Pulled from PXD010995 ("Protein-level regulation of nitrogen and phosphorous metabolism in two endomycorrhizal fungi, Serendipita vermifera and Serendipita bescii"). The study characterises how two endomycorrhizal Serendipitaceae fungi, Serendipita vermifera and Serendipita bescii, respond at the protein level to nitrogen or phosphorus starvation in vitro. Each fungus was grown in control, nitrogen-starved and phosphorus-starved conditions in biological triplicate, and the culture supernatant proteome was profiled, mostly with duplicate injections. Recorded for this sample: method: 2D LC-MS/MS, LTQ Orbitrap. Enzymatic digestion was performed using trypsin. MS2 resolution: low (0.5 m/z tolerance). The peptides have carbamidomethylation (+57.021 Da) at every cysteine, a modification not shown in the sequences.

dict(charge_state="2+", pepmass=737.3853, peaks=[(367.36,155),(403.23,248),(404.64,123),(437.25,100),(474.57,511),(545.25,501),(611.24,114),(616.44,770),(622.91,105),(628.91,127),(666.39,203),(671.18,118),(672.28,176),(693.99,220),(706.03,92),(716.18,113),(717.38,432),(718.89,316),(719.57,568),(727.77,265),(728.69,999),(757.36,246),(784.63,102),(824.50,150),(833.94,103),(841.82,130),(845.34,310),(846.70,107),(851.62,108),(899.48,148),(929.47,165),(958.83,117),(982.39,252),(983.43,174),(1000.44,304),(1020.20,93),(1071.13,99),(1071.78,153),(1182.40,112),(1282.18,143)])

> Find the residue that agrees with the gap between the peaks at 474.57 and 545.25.
A residue mass of 71.04, that of alanine (A), matches the observed gap of 70.68.

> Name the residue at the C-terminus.
R, that is, arginine.

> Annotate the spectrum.
728.69 (prec-H2O 2+) | 616.44 (y6) | 474.57 (y4) | 545.25 (y5) | 717.38 (y7) | 845.34 (y8) | 1000.44 (b10) | 982.39 (b10-H2O) | 403.23 (y3) | 757.36 (b7) | 929.47 (b9) | 611.24 (b6-H2O)

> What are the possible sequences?
LSADELQTAAAEVR - 99%

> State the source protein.
5-methyltetrahydropteroyltriglutamate--homocysteine S-methyltransferase (M408DRAFT_67761, A0A0C3AYI7), residues 30 to 43.

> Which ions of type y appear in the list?
y3, y4, y5, y6, y7 and y8.